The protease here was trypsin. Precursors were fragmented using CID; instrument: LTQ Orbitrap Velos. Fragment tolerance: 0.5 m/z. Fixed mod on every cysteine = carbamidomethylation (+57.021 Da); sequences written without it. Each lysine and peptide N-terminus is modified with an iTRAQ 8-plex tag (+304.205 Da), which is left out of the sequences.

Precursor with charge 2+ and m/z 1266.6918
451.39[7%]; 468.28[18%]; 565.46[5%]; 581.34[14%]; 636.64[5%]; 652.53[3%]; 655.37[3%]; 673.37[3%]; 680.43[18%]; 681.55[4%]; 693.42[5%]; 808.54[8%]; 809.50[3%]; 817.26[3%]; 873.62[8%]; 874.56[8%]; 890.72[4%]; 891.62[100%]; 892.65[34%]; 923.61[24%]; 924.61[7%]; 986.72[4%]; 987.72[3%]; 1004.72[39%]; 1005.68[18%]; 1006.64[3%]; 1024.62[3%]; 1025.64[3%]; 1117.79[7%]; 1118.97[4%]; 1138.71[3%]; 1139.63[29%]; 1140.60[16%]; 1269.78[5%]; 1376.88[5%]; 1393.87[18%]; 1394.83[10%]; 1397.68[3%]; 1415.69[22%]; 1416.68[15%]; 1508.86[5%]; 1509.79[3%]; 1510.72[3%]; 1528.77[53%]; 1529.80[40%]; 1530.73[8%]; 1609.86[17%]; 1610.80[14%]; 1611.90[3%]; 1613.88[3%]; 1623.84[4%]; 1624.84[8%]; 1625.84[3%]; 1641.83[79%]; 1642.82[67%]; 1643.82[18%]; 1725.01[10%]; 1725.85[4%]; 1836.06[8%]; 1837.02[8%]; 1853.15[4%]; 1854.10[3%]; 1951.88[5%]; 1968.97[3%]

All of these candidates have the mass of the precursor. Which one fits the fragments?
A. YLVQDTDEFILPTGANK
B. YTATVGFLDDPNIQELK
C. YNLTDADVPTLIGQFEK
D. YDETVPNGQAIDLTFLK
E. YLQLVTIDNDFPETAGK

Selected: A, YLVQDTDEFILPTGANK.

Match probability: 0.99
Ion assignments: 451.39 y(1) | 468.28 b(1) | 565.46 y(2) | 581.34 b(2) | 652.53 a(3) | 680.43 b(3) | 681.55 b(3) isotope | 693.42 y(4) | 808.54 b(4) | 809.50 b(4) isotope | 873.62 y(6)-H2O | 874.56 y(6)-NH3 | 891.62 y(6) | 892.65 y(6) isotope | 923.61 b(5) | 924.61 b(5) isotope | 986.72 y(7)-H2O | 987.72 y(7)-H2O isotope | 1004.72 y(7) | 1005.68 y(7) isotope | 1024.62 b(6) | 1025.64 b(6) isotope | 1117.79 y(8) | 1118.97 y(8) isotope | 1139.63 b(7) | 1140.60 b(7) isotope | 1376.88 y(10)-NH3 | 1393.87 y(10) | 1394.83 y(10) isotope | 1397.68 b(9)-H2O | 1415.69 b(9) | 1416.68 b(9) isotope | 1508.86 y(11) | 1509.79 y(11) isotope | 1510.72 b(10)-H2O | 1528.77 b(10) | 1529.80 b(10) isotope | 1609.86 y(12) | 1610.80 y(12) isotope | 1613.88 a(11) | 1623.84 b(11)-H2O | 1624.84 b(11)-NH3 | 1625.84 b(11)-NH3 isotope | 1641.83 b(11) | 1642.82 b(11) isotope | 1725.01 y(13) | 1725.85 y(13) isotope